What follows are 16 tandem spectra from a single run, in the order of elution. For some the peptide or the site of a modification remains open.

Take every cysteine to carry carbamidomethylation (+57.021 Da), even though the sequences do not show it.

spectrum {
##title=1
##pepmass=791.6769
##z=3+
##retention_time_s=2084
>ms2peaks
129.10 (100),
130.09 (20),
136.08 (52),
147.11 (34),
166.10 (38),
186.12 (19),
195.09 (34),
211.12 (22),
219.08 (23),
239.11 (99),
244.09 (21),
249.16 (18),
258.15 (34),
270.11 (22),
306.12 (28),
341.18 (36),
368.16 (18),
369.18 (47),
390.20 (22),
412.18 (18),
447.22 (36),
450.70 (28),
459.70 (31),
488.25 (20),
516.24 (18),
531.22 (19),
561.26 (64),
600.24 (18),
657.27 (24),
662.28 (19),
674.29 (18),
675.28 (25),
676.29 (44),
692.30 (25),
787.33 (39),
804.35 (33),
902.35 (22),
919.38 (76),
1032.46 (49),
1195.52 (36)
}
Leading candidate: HTEYSGKDMQYIDQDNGNEK as its M+1 isotope
Reliability: 0.99
Runners-up: n/a
Protein's organism: Treponema denticola
Order not fixed by the main ion series: H1-T2, S5-G6, K7-D8, M9-Q10, N18-E19
Matched peaks: y1-H2O at 129.10 | y1-NH3 at 130.09 | immonium Y at 136.08 | y1 at 147.11 | int GK at 186.12 | a2 at 211.12 | b2 at 239.11 | int DQ at 244.09 | y2-H2O at 258.15 | b3 at 368.16 | y3 at 390.20 | y4 at 447.22 | b8-H2O++ at 450.70 | b8++ at 459.70 | b4 at 531.22 | y5 at 561.26 | b5-H2O at 600.24 | b6-H2O at 657.27 | b6 at 675.28 | y6 at 676.29 | y7-NH3 at 787.33 | y7 at 804.35 | y8-NH3 at 902.35 | y8 at 919.38 | y9 at 1032.46 | y10 at 1195.52

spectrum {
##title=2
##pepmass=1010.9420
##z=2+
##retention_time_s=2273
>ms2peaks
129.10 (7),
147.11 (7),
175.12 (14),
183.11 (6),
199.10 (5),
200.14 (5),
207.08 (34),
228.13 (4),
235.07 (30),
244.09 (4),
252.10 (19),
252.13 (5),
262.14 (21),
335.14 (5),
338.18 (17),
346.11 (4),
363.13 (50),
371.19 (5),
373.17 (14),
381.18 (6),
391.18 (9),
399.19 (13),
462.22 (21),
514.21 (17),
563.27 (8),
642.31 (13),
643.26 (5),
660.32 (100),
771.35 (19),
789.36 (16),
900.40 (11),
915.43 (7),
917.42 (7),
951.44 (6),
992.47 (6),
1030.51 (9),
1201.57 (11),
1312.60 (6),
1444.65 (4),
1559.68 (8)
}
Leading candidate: M(diox)AQVDDQGNLQEPTAEDK
Reliability: 0.85
Runners-up: n/a
Precursor error: +0.2 ppm
Protein's organism: Treponema denticola
Order not fixed by the main ion series: M1-A2, V4-D5, D6-Q7, G8-N9
Matched peaks: y1 at 147.11 | int QV-CO at 200.14 | a2 at 207.08 | int QV at 228.13 | b2 at 235.07 | int DQ at 244.09 | y2 at 262.14 | a3 at 335.14 | b3-NH3 at 346.11 | b3 at 363.13 | int LQE at 371.19 | y3-H2O at 373.17 | y3 at 391.18 | int EPTA at 399.19 | y4 at 462.22 | int PTAED at 514.21 | y5 at 563.27 | y6-H2O at 642.31 | y6 at 660.32 | y7-H2O at 771.35 | y7 at 789.36 | y8-NH3 at 900.40 | y8 at 917.42 | y9 at 1030.51 | y11 at 1201.57 | y12-NH3 at 1312.60 | y13 at 1444.65 | b14 at 1559.68

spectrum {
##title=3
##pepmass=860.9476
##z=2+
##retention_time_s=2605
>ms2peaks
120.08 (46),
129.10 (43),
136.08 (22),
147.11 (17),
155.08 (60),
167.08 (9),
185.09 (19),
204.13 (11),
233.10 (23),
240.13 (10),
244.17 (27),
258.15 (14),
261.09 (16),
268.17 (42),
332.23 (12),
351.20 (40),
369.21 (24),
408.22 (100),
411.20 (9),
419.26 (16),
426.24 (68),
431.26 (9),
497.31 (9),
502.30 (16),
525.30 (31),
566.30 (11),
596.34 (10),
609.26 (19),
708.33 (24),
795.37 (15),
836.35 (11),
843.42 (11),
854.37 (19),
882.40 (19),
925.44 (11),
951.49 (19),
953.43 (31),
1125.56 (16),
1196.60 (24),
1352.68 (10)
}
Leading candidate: (+26)-AGLTGVASSPAESSHVPK
Reliability: 0.90
Runners-up: n/a
Precursor error: +0.9 ppm
Protein's organism: Treponema denticola
Order not fixed by the main ion series: A1-G2, P10-V16
Matched peaks: y1-H2O at 129.10 | y1 at 147.11 | b2 at 155.08 | int SP-H2O at 167.08 | int SP at 185.09 | int TGV-H2O at 240.13 | y2 at 244.17 | int TGV at 258.15 | b3 at 268.17 | b4-H2O at 351.20 | b4 at 369.21 | b5-H2O at 408.22 | int SSHV at 411.20 | b5 at 426.24 | a6 at 497.31 | b6 at 525.30 | b7 at 596.34 | int PAESSH at 609.26 | y9 at 951.49 | y11 at 1125.56 | y12 at 1196.60 | y14 at 1352.68

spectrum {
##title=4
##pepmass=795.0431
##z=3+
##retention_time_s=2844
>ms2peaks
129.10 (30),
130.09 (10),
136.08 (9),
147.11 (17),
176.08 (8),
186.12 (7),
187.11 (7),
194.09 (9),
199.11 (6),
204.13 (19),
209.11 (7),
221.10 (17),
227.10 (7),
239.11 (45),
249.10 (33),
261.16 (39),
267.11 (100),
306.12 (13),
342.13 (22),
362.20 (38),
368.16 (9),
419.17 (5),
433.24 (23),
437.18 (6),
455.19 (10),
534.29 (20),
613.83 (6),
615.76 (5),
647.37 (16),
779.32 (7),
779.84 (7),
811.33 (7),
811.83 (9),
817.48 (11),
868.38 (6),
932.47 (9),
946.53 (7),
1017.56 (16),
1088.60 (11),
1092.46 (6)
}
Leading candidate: HETSPEDVGGM(ox)HAAEGILTATGGK as its M+2 isotope
Reliability: 0.95
Runners-up: n/a
Protein's organism: Treponema denticola
Order not fixed by the main ion series: H1-E2, P5-H12
Matched peaks: y1-H2O at 129.10 | y1-NH3 at 130.09 | y1 at 147.11 | y2-H2O at 186.12 | y2-NH3 at 187.11 | int PE-CO at 199.11 | y2 at 204.13 | int HA at 209.11 | int PE at 227.10 | a2 at 239.11 | b2-H2O at 249.10 | y3 at 261.16 | b2 at 267.11 | int PED at 342.13 | y4 at 362.20 | b3 at 368.16 | y5 at 433.24 | b4-H2O at 437.18 | b4 at 455.19 | y6 at 534.29 | y7 at 647.37 | b16++ at 811.33 | b16++ 13C at 811.83 | y9 at 817.48 | y10 at 946.53 | y11 at 1017.56 | y12 at 1088.60 | b11-CH4SO at 1092.46

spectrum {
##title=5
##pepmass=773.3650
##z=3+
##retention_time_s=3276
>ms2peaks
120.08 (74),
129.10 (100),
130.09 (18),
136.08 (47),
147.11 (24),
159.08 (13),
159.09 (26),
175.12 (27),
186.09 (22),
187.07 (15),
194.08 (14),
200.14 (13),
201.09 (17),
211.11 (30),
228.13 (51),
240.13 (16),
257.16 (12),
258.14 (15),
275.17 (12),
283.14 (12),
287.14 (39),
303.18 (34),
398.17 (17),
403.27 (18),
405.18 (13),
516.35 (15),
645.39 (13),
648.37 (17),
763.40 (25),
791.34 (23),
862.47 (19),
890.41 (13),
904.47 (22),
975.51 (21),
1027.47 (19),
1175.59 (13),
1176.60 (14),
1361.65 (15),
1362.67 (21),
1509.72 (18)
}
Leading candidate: VQTGQMYFGEAEASGDELKQK as its M+2 isotope
Reliability: 0.80
Runners-up: VQTGQ(deam)MYFGEAEASGDELKQK as its M+1 isotope - 0.20
Deamidation and a 13C precursor both add about 1 Da.
Protein's organism: Treponema denticola
Matched peaks for the first candidate: immonium F at 120.08 | y1-H2O at 129.10 | y1-NH3 at 130.09 | immonium Y at 136.08 | y1 at 147.11 | int TG at 159.08 | int GQ at 186.09 | int GE at 187.07 | a2 at 200.14 | int EA at 201.09 | b2-NH3 at 211.11 | b2 at 228.13 | y2-H2O at 257.16 | y2-NH3 at 258.14 | y2 at 275.17 | int QTG at 287.14 | y3 at 403.27 | int FGEA at 405.18 | y4 at 516.35 | y5 at 645.39 | b7-NH3 at 791.34 | y8 at 904.47 | y9 at 975.51 | y11 at 1175.59 | y11 13C at 1176.60 | y13 at 1361.65

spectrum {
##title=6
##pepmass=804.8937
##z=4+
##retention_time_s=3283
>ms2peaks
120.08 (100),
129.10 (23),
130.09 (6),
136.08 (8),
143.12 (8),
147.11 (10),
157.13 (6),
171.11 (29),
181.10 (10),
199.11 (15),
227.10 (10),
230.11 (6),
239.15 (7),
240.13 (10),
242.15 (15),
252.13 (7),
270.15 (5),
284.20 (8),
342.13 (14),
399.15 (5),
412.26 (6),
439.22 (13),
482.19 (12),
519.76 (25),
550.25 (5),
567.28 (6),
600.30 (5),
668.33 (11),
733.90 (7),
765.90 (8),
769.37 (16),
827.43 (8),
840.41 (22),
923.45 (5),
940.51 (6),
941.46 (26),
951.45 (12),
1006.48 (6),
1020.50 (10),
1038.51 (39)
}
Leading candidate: VAIQKGDDIKVSEM(ox)PEDGTFPTATTQYEK as its M+2 isotope
Reliability: 0.99
Runners-up: n/a
Protein's organism: Treponema denticola
Order not fixed by the main ion series: V1-A2, K5-D8, K10-M14, P15-F20, Y27-E28
Matched peaks: immonium F at 120.08 | y1-H2O at 129.10 | y1-NH3 at 130.09 | immonium Y at 136.08 | a2 at 143.12 | y1 at 147.11 | b2 at 171.11 | int PT-H2O at 181.10 | int PT at 199.11 | int PE at 227.10 | int TQ at 230.11 | int IQ at 242.15 | int PTA-H2O at 252.13 | int PTA at 270.15 | b3 at 284.20 | int PED at 342.13 | int PEDG at 399.15 | b4 at 412.26 | y3 at 439.22 | y9++ at 519.76 | y4-NH3 at 550.25 | y4 at 567.28 | int PTATTQ at 600.30 | y5 at 668.33 | b14++ at 765.90 | y6 at 769.37 | b8 at 827.43 | y7 at 840.41 | y8-H2O at 923.45 | b9 at 940.51 | y8 at 941.46 | b19-H2O++ at 1006.48 | y9-H2O at 1020.50 | y9 at 1038.51

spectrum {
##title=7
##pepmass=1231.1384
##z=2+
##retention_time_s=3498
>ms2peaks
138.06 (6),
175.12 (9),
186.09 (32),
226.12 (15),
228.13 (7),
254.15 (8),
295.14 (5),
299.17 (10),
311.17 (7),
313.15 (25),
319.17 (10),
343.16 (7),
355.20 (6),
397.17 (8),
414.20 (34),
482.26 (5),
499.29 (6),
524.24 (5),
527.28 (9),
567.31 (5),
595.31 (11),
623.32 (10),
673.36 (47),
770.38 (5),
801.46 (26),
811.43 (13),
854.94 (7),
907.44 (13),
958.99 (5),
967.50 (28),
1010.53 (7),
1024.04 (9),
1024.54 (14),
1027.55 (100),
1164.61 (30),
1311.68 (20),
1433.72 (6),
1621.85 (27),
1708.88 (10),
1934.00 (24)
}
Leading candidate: ANLDLPQSPNVFHPEKPSAVGSR as its M+1 isotope
Reliability: 0.99
Runners-up: n/a
Protein's organism: Treponema denticola
Order not fixed by the main ion series: A1-N2, P6-Q7, P9-V11, P14-E15, P17-V20, G21-S22
Matched peaks: y1 at 175.12 | b2 at 186.09 | int PQ at 226.12 | int NL at 228.13 | int PQS-H2O at 295.14 | b3 at 299.17 | int PNV at 311.17 | int PQS at 313.15 | y3 at 319.17 | int NLD at 343.16 | int PEK at 355.20 | b4-NH3 at 397.17 | b4 at 414.20 | a5 at 499.29 | int PQSPN at 524.24 | b5 at 527.28 | int PQSPNV at 623.32 | y7 at 673.36 | y8 at 801.46 | y15++ at 811.43 | y16++ at 854.94 | y18-NH3++ at 958.99 | y18++ at 967.50 | y10-NH3 at 1010.53 | y19++ at 1024.04 | y19++ 13C at 1024.54 | y10 at 1027.55 | y11 at 1164.61 | y12 at 1311.68 | b13 at 1433.72 | y15 at 1621.85 | y16 at 1708.88 | y18 at 1934.00

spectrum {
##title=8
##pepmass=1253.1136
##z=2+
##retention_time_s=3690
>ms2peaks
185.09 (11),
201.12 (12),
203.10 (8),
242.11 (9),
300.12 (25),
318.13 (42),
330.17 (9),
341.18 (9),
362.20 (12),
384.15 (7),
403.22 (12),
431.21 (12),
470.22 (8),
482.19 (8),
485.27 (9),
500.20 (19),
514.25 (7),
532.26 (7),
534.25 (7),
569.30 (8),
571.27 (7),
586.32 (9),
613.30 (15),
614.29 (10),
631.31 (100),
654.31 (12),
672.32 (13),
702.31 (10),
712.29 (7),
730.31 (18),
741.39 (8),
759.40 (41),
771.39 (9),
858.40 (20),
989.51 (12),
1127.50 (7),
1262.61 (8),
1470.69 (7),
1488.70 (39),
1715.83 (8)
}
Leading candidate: TTDITGTVNLPEGTDMVKPGDNTK as its M+1 isotope
Reliability: 0.99
Runners-up: n/a
Protein's organism: Treponema denticola
Order not fixed by the main ion series: G6-V8, N9-L10, P11-E12, G13-D15, M16-V17, G20-D21, N22-K24
Matched peaks: b2-H2O at 185.09 | int TV at 201.12 | b2 at 203.10 | b3-H2O at 300.12 | b3 at 318.13 | int TDI at 330.17 | y3 at 362.20 | int PGDN at 384.15 | a4 at 403.22 | b4 at 431.21 | int PEGTD at 500.20 | b5-H2O at 514.25 | b5 at 532.26 | y5 at 534.25 | b6-H2O at 571.27 | y6 at 631.31 | b7-H2O at 672.32 | y7-H2O at 741.39 | y7 at 759.40 | b8-H2O at 771.39 | y9 at 989.51 | y12 at 1262.61 | y14-H2O at 1470.69 | y14 at 1488.70 | y16 at 1715.83

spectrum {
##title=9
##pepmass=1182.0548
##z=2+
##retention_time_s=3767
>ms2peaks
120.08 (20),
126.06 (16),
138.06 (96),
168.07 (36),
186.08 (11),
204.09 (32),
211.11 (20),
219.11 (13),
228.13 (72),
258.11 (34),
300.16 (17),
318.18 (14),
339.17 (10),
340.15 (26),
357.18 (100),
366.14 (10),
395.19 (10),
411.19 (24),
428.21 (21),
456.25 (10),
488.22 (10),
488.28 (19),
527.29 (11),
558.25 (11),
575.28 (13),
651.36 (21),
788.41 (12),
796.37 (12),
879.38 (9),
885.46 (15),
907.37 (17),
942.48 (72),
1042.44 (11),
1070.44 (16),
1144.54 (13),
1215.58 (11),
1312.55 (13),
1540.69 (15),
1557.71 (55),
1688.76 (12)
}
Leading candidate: VQEVAFMPMNASDGPHYGANVK as its M+1 isotope
Reliability: 0.99
Runners-up: n/a
Protein's organism: Treponema denticola
Order not fixed by the main ion series: V1-Q2, V4-A5, P8-N10, S12-D13, H16-Y17, G18-K22
Matched peaks: immonium F at 120.08 | b2-NH3 at 211.11 | int AF at 219.11 | b2 at 228.13 | int QE at 258.11 | int EVA at 300.16 | int VAF at 318.18 | b3-H2O at 339.17 | b3-NH3 at 340.15 | b3 at 357.18 | y5 at 488.28 | b5 at 527.29 | y7 at 788.41 | y8 at 885.46 | y9 at 942.48 | y11 at 1144.54 | y12 at 1215.58 | y15-NH3 at 1540.69 | y15 at 1557.71 | y16 at 1688.76

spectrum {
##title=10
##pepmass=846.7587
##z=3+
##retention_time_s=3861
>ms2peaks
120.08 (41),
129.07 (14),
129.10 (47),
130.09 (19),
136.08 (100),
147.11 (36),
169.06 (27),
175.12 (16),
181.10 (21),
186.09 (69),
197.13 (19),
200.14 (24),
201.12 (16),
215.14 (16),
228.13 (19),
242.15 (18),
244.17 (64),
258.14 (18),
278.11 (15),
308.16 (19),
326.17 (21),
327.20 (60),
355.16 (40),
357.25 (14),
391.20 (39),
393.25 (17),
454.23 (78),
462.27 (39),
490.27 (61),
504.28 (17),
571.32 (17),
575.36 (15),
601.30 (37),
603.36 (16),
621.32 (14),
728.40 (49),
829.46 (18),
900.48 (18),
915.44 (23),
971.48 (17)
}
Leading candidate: GQLTVNDKDINEYFATPEQVQK as its M+1 isotope
Reliability: 0.90
Runners-up: n/a
Protein's organism: Treponema denticola
Order not fixed by the main ion series: G1-Q2, L3-D9, I10-F14, A15-T16, P17-Q21
Matched peaks: immonium F at 120.08 | y1-H2O at 129.10 | y1-NH3 at 130.09 | immonium Y at 136.08 | y1 at 147.11 | b2-NH3 at 169.06 | b2 at 186.09 | y2-NH3 at 258.14 | int PEQ at 355.16 | int PEQV at 454.23 | y6 at 728.40 | y8 at 900.48 | b9 at 971.48

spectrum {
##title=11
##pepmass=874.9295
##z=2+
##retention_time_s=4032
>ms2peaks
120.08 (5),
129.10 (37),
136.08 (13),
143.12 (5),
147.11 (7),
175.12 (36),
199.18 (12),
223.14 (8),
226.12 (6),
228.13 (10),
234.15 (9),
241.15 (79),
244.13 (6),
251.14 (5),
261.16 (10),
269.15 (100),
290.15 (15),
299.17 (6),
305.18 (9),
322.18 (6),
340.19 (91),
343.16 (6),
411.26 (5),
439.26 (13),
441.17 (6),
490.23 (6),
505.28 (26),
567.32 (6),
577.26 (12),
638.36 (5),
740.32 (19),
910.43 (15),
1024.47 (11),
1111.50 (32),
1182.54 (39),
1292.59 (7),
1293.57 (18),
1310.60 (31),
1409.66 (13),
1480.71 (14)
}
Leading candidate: (+26)-ELAVQASNGIYSAEDR
Reliability: 0.90
Runners-up: n/a
Precursor error: +3.9 ppm
Protein's organism: Treponema denticola
Order not fixed by the main ion series: E1-L2, G9-I10, A13-E14
Matched peaks: immonium Y at 136.08 | y1 at 175.12 | int VQ at 228.13 | a2 at 241.15 | b2-H2O at 251.14 | b2 at 269.15 | y2 at 290.15 | int AVQ at 299.17 | b3-H2O at 322.18 | b3 at 340.19 | a4 at 411.26 | b4 at 439.26 | y4 at 490.23 | b5 at 567.32 | y5 at 577.26 | b6 at 638.36 | y6 at 740.32 | y8 at 910.43 | y9 at 1024.47 | y10 at 1111.50 | y11 at 1182.54 | y12-H2O at 1292.59 | y12-NH3 at 1293.57 | y12 at 1310.60 | y13 at 1409.66 | y14 at 1480.71

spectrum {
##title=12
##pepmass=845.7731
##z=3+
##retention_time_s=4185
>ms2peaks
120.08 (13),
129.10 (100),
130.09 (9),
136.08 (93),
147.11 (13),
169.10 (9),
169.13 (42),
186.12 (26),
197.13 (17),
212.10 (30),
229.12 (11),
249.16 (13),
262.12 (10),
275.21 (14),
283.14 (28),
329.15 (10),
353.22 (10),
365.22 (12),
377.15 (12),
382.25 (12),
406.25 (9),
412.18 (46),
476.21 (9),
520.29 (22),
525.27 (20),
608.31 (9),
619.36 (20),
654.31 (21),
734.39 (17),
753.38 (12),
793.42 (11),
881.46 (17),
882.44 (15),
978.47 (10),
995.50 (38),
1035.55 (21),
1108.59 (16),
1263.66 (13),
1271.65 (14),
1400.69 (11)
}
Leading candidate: GKPVPNAEIEVEYINFDVNMKK as its M+1 isotope
Reliability: 0.99
Runners-up: n/a
Protein's organism: Treponema denticola
Order not fixed by the main ion series: G1-K2, P3-V4, P5-E8, I9-E10
Matched peaks: immonium F at 120.08 | y1-H2O at 129.10 | y1-NH3 at 130.09 | immonium Y at 136.08 | y1 at 147.11 | b2-NH3 at 169.10 | int PV-CO at 169.13 | b2 at 186.12 | int PV at 197.13 | int PN at 212.10 | int EV at 229.12 | int NF at 262.12 | y2 at 275.21 | int PNA at 283.14 | int DVN at 329.15 | b4-NH3 at 365.22 | int NFD at 377.15 | b4 at 382.25 | y3 at 406.25 | int PNAE at 412.18 | int NFDV at 476.21 | y4 at 520.29 | int PNAEI at 525.27 | int PVPNAE at 608.31 | y5 at 619.36 | int PNAEIE at 654.31 | y6 at 734.39 | b8 at 793.42 | y7 at 881.46 | y8-NH3 at 978.47 | y8 at 995.50 | b10 at 1035.55 | y9 at 1108.59 | b12 at 1263.66 | y10 at 1271.65 | y11 at 1400.69

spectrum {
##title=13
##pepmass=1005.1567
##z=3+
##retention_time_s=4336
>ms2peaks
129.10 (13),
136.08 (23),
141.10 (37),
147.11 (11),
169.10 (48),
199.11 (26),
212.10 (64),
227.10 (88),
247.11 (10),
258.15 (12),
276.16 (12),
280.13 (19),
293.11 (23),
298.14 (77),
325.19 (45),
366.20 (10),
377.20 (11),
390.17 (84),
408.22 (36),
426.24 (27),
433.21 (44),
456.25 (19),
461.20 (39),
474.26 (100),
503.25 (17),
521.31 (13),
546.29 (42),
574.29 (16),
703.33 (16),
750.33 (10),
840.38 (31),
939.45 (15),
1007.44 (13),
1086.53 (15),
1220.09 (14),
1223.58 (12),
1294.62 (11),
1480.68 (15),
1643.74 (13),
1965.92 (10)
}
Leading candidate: APEYLPNLTIEQYGEAHFVHNDPTEK as its M+1 isotope
Reliability: 0.99
Runners-up: n/a
Protein's organism: Treponema denticola
Order not fixed by the main ion series: A1-P2, P6-Q12, G14-E15, N21-D22
Matched peaks: y1-H2O at 129.10 | immonium Y at 136.08 | a2 at 141.10 | y1 at 147.11 | b2 at 169.10 | int PT at 199.11 | int PN at 212.10 | int PE at 227.10 | y2-H2O at 258.15 | y2 at 276.16 | b3-H2O at 280.13 | int EY at 293.11 | b3 at 298.14 | int LPN at 325.19 | y3 at 377.20 | int PEY at 390.17 | int PNLT at 426.24 | a4 at 433.21 | y4-H2O at 456.25 | b4 at 461.20 | y4 at 474.26 | int PEYL at 503.25 | a5 at 546.29 | b5 at 574.29 | y6 at 703.33 | y7 at 840.38 | y8 at 939.45 | y9 at 1086.53 | y21++ at 1220.09 | y10 at 1223.58 | y11 at 1294.62 | y13 at 1480.68 | y14 at 1643.74

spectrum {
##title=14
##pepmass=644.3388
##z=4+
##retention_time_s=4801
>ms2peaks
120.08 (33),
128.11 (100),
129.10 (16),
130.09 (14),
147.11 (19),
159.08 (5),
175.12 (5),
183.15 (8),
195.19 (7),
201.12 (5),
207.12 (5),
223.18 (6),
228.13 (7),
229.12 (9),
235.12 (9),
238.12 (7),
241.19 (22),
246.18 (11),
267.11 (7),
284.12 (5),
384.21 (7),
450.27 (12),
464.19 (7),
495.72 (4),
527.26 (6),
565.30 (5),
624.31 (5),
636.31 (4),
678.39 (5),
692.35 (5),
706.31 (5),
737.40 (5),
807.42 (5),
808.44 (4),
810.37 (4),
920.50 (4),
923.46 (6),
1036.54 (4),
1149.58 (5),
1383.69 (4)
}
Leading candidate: (ac)-LLDAPLHEFLPHNDLELDGFVK
Reliability: 0.40
Runners-up: n/a
Matched peaks: immonium F at 120.08 | a1 at 128.11 | y1-H2O at 129.10 | y1-NH3 at 130.09 | y1 at 147.11 | int LD-CO at 201.12 | int PH-CO at 207.12 | int LD at 229.12 | int PH at 235.12 | a2 at 241.19 | y2 at 246.18 | int HE at 267.11 | int DAP at 284.12 | b3 at 384.21 | y4 at 450.27 | int PHND at 464.19 | int LHEF at 527.26 | y5 at 565.30 | int PLHEF at 624.31 | y6 at 678.39 | y12++ at 692.35 | int PHNDLE at 706.31 | int PLHEFL at 737.40 | y7 at 807.42 | y8 at 920.50 | y10 at 1149.58 | y12 at 1383.69

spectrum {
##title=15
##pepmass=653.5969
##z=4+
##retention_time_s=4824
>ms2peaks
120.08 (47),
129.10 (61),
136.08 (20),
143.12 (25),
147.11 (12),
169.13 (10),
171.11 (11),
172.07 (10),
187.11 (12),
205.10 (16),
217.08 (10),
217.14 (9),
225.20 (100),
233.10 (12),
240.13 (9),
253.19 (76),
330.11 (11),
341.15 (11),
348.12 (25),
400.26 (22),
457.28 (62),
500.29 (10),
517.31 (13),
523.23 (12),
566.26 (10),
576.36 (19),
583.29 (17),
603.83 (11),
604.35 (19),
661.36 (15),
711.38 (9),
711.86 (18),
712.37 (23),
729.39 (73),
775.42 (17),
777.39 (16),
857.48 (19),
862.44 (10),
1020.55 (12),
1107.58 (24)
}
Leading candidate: (+26)-LLFGFGNIGIMTDVSYKPDQNKK
Reliability: 0.90
Runners-up: n/a
Precursor error: +2.6 ppm
Protein's organism: Treponema denticola
Order not fixed by the main ion series: L1-L2, G6-N7, G9-I10, T12-D13, P18-D19, Q20-K22
Matched peaks: immonium F at 120.08 | y1-H2O at 129.10 | immonium Y at 136.08 | int IG-CO at 143.12 | y1 at 147.11 | int IG at 171.11 | int GN at 172.07 | int VS at 187.11 | int FG at 205.10 | int TD at 217.08 | a2 at 225.20 | int MT at 233.10 | b2 at 253.19 | int MTD-H2O at 330.11 | int PDQ at 341.15 | int MTD at 348.12 | b3 at 400.26 | b4 at 457.28 | y4-NH3 at 500.29 | y4 at 517.31 | a5 at 576.36 | int PDQNK at 583.29 | y10++ at 603.83 | b5 at 604.35 | y6-H2O at 711.38 | y12++ at 711.86 | y6-NH3 at 712.37 | y6 at 729.39 | b7 at 775.42 | y13++ at 777.39 | y7 at 857.48 | y15++ at 862.44 | y8 at 1020.55 | y9 at 1107.58

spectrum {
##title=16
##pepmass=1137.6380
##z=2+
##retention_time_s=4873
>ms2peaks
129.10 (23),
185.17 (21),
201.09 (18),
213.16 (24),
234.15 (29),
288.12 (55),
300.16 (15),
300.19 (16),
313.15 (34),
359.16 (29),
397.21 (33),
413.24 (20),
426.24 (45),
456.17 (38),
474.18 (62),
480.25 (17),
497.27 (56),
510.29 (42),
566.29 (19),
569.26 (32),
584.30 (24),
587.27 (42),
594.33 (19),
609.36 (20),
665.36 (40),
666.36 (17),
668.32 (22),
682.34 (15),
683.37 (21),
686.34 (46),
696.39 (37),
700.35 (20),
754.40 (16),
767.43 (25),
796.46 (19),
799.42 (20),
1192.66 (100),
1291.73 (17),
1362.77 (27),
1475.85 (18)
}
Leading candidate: VLSGE(me)ADIIAVPTNLASVLYSK
Reliability: 0.75
Runners-up: VLSGEAD(me)IIAVPTNLASVLYSK - 0.10
The site of the modification is ambiguous.
Protein's organism: Treponema denticola
Matched peaks for the first candidate: y1-H2O at 129.10 | a2 at 185.17 | int GE(me) at 201.09 | b2 at 213.16 | y2 at 234.15 | int SGE(me) at 288.12 | int ADI at 300.16 | b3 at 300.19 | int PTN at 313.15 | int SGE(me)A at 359.16 | y3 at 397.21 | int ADII at 413.24 | int PTNL at 426.24 | int PTNLA at 497.27 | y4 at 510.29 | int PTNLAS at 584.30 | y5 at 609.36 | b7-H2O at 668.32 | b7 at 686.34 | y6 at 696.39 | y7 at 767.43 | b8 at 799.42 | y11 at 1192.66 | y12 at 1291.73 | y13 at 1362.77 | y14 at 1475.85

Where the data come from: Source organism: Treponema denticola ATCC 35405. Sample details: strain: ATCC 35405. The protein sample was treated with trypsin for digestion. Acquisition: HCD on Q Exactive.